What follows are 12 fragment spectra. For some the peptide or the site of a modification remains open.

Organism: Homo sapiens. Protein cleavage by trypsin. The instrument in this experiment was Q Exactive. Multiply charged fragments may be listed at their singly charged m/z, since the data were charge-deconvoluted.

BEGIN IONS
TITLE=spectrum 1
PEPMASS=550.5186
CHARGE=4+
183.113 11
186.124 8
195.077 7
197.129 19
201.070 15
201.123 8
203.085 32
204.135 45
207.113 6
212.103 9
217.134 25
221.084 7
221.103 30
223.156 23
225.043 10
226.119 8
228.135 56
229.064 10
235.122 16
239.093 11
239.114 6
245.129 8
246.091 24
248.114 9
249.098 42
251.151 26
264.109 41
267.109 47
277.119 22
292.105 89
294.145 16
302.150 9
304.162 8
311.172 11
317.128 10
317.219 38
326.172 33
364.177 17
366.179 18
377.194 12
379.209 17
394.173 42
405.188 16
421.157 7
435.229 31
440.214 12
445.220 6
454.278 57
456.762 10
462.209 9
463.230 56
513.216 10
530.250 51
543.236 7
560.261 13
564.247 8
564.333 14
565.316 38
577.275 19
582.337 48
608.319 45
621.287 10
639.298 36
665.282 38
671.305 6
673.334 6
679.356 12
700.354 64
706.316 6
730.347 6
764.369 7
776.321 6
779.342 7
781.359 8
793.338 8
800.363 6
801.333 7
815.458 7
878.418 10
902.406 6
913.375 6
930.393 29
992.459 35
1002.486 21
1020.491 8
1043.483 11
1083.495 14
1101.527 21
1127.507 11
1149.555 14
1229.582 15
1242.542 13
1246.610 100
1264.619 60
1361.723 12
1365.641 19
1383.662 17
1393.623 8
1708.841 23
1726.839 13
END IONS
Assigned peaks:
204.135,y2+
317.219,y3+
454.278,y4+
582.337,y5+
228.135,b3+
186.124,y2-H2O+
565.316,y5-NH3+
311.172,b4-CH4SO+
800.363,b16-H2O++
ID: GVAM[Oxidation]NPVEHPFGGGNHQHIGK
How sure: medium, 75%
Next best: none close

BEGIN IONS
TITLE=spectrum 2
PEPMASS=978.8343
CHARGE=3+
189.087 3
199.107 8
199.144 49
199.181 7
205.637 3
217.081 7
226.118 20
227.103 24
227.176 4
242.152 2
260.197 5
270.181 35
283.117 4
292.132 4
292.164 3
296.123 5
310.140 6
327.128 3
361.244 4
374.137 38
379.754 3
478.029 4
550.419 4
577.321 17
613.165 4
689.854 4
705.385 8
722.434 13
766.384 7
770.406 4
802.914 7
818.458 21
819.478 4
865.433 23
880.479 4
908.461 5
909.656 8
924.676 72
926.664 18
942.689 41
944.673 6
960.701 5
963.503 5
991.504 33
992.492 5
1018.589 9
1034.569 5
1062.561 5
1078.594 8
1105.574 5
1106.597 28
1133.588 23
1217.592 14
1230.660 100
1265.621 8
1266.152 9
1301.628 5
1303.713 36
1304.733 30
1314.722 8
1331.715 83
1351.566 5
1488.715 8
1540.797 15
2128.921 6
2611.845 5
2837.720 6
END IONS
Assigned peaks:
260.197,y2+
361.244,y3+
577.321,y5+
705.385,y6+
818.458,y7+
1018.589,y9+
1133.588,y10+
1230.660,y11+
199.144,b2+
270.181,b3+
722.434,b7+
819.478,b8+
1106.597,b11+
1331.715,b13+
1488.715,y13-H2O+
1540.797,b15-NH3+
770.406,b15-H2O++
1078.594,a11+
1303.713,a13+
189.087,internal DT-CO
199.107,internal EP-CO
217.081,internal DT
226.118,internal PQ
227.103,internal EP
242.152,internal LQ
374.137,internal PEM[Oxidation]
ID: VVAAPQRPGTEPQPEM[Oxidation]PDTVLQSETLK
How sure: high, 99%
Next best: none close
Modifications: oxidation on M16

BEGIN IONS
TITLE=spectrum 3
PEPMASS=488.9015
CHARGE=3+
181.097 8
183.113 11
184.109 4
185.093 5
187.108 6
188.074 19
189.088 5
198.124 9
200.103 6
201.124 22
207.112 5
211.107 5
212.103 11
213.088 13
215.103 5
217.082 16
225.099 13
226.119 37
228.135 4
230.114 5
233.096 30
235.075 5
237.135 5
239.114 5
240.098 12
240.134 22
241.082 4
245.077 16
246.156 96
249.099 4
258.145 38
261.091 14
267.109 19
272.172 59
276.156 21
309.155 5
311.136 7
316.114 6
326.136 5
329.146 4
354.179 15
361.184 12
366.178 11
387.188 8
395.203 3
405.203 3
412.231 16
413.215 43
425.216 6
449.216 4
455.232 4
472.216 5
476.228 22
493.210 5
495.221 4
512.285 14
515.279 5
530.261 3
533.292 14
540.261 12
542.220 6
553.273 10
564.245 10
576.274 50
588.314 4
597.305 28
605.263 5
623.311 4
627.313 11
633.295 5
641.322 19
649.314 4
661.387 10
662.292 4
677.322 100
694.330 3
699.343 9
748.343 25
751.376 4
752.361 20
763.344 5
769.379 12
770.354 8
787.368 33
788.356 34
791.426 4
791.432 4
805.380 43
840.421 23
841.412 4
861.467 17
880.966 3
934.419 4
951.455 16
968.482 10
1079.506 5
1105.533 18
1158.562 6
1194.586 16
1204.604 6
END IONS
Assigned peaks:
276.156,y2+
405.203,y3+
533.292,y4+
661.387,y5+
861.467,y7+
1105.533,y9+
553.273,y9++
1204.604,y10+
261.091,b2+
258.145,y2-H2O+
387.188,y3-H2O+
515.279,y4-H2O+
233.096,a2+
ID: MEVDEAEKKEEK
How sure: fairly high, 90%
Next best: none close
Modifications: none

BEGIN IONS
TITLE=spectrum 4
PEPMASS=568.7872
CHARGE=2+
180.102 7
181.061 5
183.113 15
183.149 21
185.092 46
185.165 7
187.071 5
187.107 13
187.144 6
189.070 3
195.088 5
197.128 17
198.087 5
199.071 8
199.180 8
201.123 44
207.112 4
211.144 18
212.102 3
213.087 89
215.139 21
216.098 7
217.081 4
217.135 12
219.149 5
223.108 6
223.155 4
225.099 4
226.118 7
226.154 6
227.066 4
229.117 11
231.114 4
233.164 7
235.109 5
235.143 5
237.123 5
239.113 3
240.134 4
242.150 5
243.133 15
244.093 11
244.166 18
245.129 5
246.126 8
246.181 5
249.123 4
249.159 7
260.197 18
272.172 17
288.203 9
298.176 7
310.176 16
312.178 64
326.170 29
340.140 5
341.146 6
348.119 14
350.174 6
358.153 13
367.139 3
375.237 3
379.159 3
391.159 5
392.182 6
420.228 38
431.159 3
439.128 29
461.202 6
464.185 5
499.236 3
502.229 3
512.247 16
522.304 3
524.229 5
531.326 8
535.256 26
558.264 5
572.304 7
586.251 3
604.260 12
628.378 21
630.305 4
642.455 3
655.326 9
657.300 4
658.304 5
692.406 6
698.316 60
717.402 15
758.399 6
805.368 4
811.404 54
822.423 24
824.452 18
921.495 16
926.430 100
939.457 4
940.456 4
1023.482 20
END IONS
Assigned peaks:
260.197,y2+
420.228,y3+
535.256,y4+
698.316,y5+
811.404,y6+
926.430,y7+
1023.482,y8+
512.247,y8++
211.144,b2+
326.170,b3+
341.146,y5-NH3++
183.149,a2+
298.176,a3+
392.182,internal DIY
439.128,internal YDC[Carbamidomethyl]
604.260,internal PDIYD
ID: IPDIYDC[Carbamidomethyl]IK
How sure: high, 99%
Next best: none close
Modifications: carbamidomethylation on C7

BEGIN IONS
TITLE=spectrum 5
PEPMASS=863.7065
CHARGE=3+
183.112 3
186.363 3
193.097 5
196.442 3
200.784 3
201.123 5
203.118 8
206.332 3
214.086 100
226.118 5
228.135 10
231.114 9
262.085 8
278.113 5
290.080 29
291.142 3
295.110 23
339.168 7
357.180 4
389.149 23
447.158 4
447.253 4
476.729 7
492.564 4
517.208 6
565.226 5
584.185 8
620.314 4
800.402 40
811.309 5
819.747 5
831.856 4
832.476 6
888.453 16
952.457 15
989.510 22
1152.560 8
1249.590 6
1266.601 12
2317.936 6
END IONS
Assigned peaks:
952.457,y9+
476.729,y9++
295.110,b2+
584.185,b4+
811.309,b6+
888.453,y9-CH4SO+
1152.560,y11-CH4SO+
1266.601,y12-CH4SO+
831.856,y15-NH3++
231.114,b2-CH4SO+
ID: FM[Oxidation]C[Carbamidomethyl]EVQVEGYNYTGM[Oxidation]GNSTNKK
How sure: low, 60%
Next best: none close

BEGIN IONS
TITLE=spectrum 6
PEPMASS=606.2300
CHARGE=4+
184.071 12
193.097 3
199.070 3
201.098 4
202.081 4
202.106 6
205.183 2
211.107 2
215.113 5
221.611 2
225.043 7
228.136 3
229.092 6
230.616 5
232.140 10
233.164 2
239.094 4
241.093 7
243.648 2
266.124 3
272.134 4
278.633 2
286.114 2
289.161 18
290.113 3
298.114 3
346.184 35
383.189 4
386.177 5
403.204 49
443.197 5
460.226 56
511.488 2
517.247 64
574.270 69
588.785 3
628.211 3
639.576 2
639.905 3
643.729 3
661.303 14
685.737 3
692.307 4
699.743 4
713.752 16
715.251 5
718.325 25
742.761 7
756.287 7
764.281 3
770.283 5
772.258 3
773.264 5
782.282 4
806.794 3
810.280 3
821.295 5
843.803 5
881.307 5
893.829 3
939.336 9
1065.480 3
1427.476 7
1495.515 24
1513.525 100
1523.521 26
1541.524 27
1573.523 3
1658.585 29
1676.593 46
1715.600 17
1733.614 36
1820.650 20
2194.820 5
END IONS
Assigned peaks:
1715.600,y15+
939.336,y8-NH3+
ID: [Acetyl]-M[Oxidation]YQPEDDNNSDVTSDDDM[Oxidation]TR
How sure: low, 60%
Next best: none close

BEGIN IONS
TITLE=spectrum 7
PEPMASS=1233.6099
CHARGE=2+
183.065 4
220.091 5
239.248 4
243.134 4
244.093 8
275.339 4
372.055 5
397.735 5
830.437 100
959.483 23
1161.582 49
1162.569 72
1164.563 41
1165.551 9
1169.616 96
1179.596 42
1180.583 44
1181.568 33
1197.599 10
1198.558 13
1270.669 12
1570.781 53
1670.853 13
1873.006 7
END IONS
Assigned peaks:
830.437,y7+
959.483,y8+
1169.616,y10+
1270.669,y11+
1570.781,y14+
244.093,b3+
243.134,internal IE
ID: DGAVNGPSVVGDQTPIEPQTSIER
How sure: fairly high, 90%
Next best: none close
Modifications: none

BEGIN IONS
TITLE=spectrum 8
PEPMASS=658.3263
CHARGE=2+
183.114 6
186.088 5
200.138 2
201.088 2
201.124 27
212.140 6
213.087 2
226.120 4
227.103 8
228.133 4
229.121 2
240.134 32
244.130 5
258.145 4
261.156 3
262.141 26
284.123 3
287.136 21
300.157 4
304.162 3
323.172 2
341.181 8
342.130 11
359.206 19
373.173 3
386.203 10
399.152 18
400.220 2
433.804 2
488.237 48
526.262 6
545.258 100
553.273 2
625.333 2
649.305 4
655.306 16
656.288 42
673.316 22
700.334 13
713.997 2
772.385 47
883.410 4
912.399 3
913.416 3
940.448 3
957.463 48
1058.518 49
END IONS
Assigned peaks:
262.141,y2+
488.237,y4+
545.258,y5+
673.316,y6+
772.385,y7+
957.463,y9+
1058.518,y10+
258.145,b3+
244.130,y2-H2O+
373.173,y3-H2O+
655.306,y6-H2O+
656.288,y6-NH3+
883.410,y8-NH3+
940.448,y9-NH3+
240.134,b3-H2O+
341.181,b4-H2O+
526.262,b6-H2O+
625.333,b7-H2O+
183.114,internal TV-H2O
186.088,internal GQ
200.138,internal QV-CO
201.124,internal TV
227.103,internal PE
228.133,internal QV
284.123,internal GPE
287.136,internal TGQ
342.130,internal PED
386.203,internal VTGQ
399.152,internal GPED
ID: GTVTGQVQGPEDK
How sure: high, 99%
Next best: none close
Modifications: none

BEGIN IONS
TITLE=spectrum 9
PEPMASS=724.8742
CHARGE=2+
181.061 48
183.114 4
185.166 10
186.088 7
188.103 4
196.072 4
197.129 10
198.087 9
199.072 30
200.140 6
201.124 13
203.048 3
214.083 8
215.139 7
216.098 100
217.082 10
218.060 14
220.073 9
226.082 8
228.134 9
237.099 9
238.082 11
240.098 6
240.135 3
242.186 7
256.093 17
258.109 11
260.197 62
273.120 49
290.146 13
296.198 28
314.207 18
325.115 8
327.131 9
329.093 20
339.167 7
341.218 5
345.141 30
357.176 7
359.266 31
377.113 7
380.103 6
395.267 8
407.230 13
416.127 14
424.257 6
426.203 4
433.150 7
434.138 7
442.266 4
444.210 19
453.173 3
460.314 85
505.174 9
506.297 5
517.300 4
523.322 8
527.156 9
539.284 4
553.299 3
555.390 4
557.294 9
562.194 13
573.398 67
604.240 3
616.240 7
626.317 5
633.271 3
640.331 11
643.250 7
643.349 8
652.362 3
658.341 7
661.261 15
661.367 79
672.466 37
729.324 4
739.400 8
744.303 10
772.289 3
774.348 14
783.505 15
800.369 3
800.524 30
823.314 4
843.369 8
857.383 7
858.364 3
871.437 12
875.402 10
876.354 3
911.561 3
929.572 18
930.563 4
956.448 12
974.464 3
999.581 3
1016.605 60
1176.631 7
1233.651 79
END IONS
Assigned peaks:
260.197,y2+
359.266,y3+
460.314,y4+
573.398,y5+
672.466,y6+
800.524,y7+
929.572,y8+
1016.605,y9+
1176.631,y10+
1233.651,y11+
216.098,b2+
273.120,b3+
433.150,b4+
876.354,b8+
242.186,y2-H2O+
555.390,y5-H2O+
783.505,y7-NH3+
911.561,y8-H2O+
999.581,y9-NH3+
198.087,b2-H2O+
199.072,b2-NH3+
256.093,b3-NH3+
416.127,b4-NH3+
188.103,a2+
183.114,internal TV-H2O
186.088,internal QG
197.129,internal LT-H2O
200.140,internal QV-CO
201.124,internal TV
215.139,internal LT
217.082,internal SE
218.060,internal GC[Carbamidomethyl]
228.134,internal QV
240.098,internal EQ-H2O
258.109,internal EQ
296.198,internal VLT-H2O
314.207,internal VLT
327.131,internal SEQ-H2O
339.167,internal EQV-H2O
341.218,internal QVL
345.141,internal SEQ
357.176,internal EQV
377.113,internal C[Carbamidomethyl]SE
434.138,internal GC[Carbamidomethyl]SE
442.266,internal QVLT
444.210,internal SEQV
505.174,internal C[Carbamidomethyl]SEQ
ID: SQGC[Carbamidomethyl]SEQVLTVLK
How sure: high, 99%
Next best: none close
Modifications: carbamidomethylation on C4

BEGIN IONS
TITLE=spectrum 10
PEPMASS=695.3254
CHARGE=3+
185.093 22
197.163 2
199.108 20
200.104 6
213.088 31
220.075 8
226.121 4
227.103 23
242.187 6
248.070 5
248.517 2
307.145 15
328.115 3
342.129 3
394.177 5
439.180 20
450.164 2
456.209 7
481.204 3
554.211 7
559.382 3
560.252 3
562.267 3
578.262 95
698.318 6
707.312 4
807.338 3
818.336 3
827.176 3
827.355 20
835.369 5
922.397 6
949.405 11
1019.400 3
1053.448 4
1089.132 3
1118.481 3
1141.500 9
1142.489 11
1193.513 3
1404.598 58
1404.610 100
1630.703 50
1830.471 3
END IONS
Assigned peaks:
307.145,y2+
394.177,y3+
481.204,y4+
578.262,y5+
707.312,y6+
835.369,y7+
949.405,y8+
1404.610,y12+
1630.703,y14+
242.187,b2+
560.252,y5-H2O+
818.336,y7-NH3+
807.338,y14-NH3++
185.093,internal PS
199.108,internal PE-CO
213.088,internal PD
220.075,internal SC[Carbamidomethyl]-CO
227.103,internal PE
248.070,internal SC[Carbamidomethyl]
328.115,internal PDD
342.129,internal DPE
439.180,internal PDPE
456.209,internal PDDK
554.211,internal PEPDD
ID: LKPDPEPDDKNQEPSSC[Carbamidomethyl]K
How sure: high, 99%
Next best: none close
Modifications: carbamidomethylation on C17

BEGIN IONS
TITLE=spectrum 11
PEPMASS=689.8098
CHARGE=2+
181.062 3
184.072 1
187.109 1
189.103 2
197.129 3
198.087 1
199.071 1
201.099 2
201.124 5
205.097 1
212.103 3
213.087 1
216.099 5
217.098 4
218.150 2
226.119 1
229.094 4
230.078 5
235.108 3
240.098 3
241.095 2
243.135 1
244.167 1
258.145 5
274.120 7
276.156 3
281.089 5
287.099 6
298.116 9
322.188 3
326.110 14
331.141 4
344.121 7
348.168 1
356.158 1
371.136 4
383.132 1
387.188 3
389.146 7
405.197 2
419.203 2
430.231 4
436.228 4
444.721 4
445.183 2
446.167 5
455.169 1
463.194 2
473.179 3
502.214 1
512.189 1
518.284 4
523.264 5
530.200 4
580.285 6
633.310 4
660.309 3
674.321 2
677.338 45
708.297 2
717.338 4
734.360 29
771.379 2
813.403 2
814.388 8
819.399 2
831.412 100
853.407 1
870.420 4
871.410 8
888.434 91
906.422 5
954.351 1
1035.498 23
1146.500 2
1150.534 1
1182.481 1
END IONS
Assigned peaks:
276.156,y2+
405.197,y3+
518.284,y4+
633.310,y5+
819.399,y6+
906.422,y7+
216.099,b2+
258.145,y2-H2O+
387.188,y3-H2O+
1146.500,y9-NH3+
198.087,b2-H2O+
199.071,b2-NH3+
ID: SQQESWDLEEK
How sure: fairly high, 90%
Next best: none close
Modifications: none

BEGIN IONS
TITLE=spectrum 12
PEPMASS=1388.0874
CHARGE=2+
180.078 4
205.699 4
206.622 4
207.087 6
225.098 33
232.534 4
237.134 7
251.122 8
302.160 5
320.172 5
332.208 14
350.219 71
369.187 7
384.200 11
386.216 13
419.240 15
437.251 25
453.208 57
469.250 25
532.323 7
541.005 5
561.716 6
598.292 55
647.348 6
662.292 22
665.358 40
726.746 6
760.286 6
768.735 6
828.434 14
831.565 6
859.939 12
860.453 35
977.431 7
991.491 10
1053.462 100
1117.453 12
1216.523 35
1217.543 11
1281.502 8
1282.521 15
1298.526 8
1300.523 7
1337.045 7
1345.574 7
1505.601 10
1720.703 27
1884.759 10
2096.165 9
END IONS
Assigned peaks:
386.216,y3+
662.292,y5+
1117.453,y9+
350.219,b3+
437.251,b4+
665.358,b6+
828.434,b7+
991.491,b8+
369.187,y3-NH3+
469.250,y4-CH4SO+
598.292,y5-CH4SO+
760.286,y6-NH3+
1053.462,y9-CH4SO+
1216.523,y10-CH4SO+
1345.574,y11-CH4SO+
1505.601,y12-CH4SO+
332.208,b3-H2O+
419.240,b4-H2O+
532.323,b5-H2O+
647.348,b6-H2O+
453.208,internal HSLD
ID: IVHSLDYYNTC[Carbamidomethyl]EYPNEDEM[Oxidation]PNR
How sure: fairly high, 90%
Next best: none close
Modifications: carbamidomethylation on C11 and oxidation on M19